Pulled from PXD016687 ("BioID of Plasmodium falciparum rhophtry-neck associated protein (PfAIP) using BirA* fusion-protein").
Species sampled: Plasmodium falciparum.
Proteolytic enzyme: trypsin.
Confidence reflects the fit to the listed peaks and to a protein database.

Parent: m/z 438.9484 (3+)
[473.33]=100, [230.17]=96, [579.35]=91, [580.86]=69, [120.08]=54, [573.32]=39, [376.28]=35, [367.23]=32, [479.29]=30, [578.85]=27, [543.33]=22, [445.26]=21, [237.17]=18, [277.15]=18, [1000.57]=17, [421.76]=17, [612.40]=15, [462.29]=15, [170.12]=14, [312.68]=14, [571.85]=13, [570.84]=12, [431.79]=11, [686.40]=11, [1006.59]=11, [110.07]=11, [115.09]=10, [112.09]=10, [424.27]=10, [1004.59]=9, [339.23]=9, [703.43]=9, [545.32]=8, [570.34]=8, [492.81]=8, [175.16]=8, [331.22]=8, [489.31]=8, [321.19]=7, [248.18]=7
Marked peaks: 112.09 = R-NH3 immonium, 230.17 = intact tag, 237.17 = y2(2+), 331.22 = b1, 376.28 = y1, 421.76 = b5(2+), 445.26 = b2, 473.33 = y2, 492.81 = y6(2+), 545.32 = a3, 573.32 = b3, 612.40 = y3-NH3, 686.40 = b4
Suggested sequence: (tmt)-TNQLRPK(tmt) (confidence 99%)
PTMs: a TMT 6/10/11-plex tag on the N-terminus and a TMT 6/10/11-plex tag on K7
Calculated mass: 1313.8185 Da
Share of listed intensity explained: 42%
From protein: Ubiquitin-60S ribosomal protein L40 (PF3D7_1365900, Q8ID50)
Location: 118-124
Species: Plasmodium falciparum
Residues whose order the peaks leave open: none